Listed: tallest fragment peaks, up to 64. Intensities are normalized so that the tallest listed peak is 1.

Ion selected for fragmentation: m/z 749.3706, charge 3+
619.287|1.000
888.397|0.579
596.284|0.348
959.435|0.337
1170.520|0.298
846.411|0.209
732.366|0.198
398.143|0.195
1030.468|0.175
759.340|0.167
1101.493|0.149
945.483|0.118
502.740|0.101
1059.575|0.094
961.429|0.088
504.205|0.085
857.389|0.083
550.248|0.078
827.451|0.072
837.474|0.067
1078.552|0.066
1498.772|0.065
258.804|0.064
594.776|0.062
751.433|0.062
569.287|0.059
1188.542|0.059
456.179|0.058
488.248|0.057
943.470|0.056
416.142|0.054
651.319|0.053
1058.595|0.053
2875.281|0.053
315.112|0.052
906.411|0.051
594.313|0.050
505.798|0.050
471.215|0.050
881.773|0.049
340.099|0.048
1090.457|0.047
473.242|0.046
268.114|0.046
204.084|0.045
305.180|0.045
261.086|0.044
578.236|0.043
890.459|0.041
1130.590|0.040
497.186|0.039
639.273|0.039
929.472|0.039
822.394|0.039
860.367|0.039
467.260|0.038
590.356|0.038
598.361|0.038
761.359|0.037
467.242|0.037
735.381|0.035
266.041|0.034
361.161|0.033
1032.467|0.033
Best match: HEMVVYEAASAIVNLPGC[+57.0215]SAK (prob. 99%)
Elemental formula: C97H156N26O31S2
Theoretical neutral mass: 2245.0871 Da
Explained intensity: 63%
Backbone bonds with an ion: 12 of 20
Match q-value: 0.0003
Organism: Homo sapiens
Order taken from the database: H1-M3, S10-A11, P16-C18, S19-K21
Matched peaks:
y3 305.18
y6 619.29
y7 732.37
y8 846.41
y9 945.48
y9++ 473.24
b3 398.14
b5 596.28
b6 759.34
b7 888.40
b8 959.44
b9 1030.47
b11 1188.54
b11++ 594.78
b12++ 651.32
y15-H2O++ 735.38
b8-H2O++ 471.22
b10-H2O++ 550.25
b11-H2O 1170.52
internal PGC[+57.0215] 315.11

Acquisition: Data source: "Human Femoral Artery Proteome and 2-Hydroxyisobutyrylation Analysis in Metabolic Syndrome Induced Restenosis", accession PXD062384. Origin (species): Homo sapiens. enzyme=trypsin. Instrument of acquisition: timsTOF Pro. Fragment peaks have been charge-reduced to 1+ wherever their charge could be determined.